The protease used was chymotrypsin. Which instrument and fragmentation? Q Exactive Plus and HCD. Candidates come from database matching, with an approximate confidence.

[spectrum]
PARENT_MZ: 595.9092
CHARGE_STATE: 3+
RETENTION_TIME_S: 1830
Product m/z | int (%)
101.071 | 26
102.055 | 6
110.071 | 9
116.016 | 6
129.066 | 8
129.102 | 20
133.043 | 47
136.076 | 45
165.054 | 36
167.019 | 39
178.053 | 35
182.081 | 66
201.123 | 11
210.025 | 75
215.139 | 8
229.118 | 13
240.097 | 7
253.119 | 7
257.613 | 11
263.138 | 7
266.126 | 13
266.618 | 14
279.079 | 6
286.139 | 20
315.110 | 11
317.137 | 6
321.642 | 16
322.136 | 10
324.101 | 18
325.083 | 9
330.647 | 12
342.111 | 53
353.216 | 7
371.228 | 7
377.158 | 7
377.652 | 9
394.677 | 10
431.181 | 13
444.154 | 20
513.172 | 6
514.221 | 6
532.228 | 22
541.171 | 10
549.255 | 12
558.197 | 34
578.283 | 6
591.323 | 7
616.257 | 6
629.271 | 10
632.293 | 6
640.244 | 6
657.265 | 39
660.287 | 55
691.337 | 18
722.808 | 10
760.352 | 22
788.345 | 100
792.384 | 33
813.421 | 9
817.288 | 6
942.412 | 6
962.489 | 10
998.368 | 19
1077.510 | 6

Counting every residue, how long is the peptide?
Number of residues: 14.

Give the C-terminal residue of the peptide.
Tyrosine, Y.

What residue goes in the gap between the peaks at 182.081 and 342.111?
The spacing comes out at 160.030. That corresponds to cysteine (C) with carbamidomethylation, residue mass 160.031.

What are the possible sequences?
RC[Carbamidomethyl]NTQQPGC[Carbamidomethyl]ENVC[Carbamidomethyl]Y
ID confidence: secure, 99%

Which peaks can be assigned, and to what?
101.071 [immonium Q], 102.055 [immonium E], 133.043 [immonium C(cam)], 136.076 [immonium Y], 182.081 [y1], 257.613 [b4-H2O^2], 266.618 [b4^2], 315.110 [int(PGC[Carbamidomethyl])], 317.137 [b2], 321.642 [b5-H2O^2], 322.136 [b5-NH3^2], 324.101 [y2-H2O], 330.647 [b5^2], 342.111 [y2], 394.677 [b6^2], 431.181 [b3], 444.154 [int(PGC[Carbamidomethyl]E)], 514.221 [b4-H2O], 532.228 [b4], 558.197 [int(PGC[Carbamidomethyl]EN)], 632.293 [a5], 657.265 [int(PGC[Carbamidomethyl]ENV)], 660.287 [b5], 722.808 [b12^2], 760.352 [a6], 788.345 [b6], 942.412 [b8], 998.368 [y8]